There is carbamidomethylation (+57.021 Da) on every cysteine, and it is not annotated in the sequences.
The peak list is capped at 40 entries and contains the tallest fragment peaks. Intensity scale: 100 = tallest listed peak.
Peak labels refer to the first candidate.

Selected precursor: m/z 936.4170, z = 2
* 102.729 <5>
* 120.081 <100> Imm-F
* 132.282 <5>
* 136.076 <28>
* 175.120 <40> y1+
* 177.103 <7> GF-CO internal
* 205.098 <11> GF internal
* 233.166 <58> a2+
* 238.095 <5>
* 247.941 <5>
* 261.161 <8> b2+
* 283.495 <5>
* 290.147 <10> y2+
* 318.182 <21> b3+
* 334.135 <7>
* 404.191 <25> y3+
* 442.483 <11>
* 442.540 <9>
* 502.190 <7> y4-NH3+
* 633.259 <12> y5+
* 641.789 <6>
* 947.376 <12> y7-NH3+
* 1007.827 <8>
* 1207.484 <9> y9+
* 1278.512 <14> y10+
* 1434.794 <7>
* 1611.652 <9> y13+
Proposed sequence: FIGFEANEW(diox)LNDNDR
Conf.: 0.85
Alternative assignments: anything else - 0.15
Chemical formula: C82H114N22O29
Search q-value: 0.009
From protein: Glutaconate CoA-transferase subunit B (HMPREF9195_01432, A0AA87TER8)
Location: 87-101

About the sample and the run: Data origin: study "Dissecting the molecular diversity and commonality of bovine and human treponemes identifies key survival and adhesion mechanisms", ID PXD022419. Sample conditions: organism: Treponema sp. T19; material: cell pellet. Protein digestion was performed with trypsin. Instrument of acquisition: Q Exactive.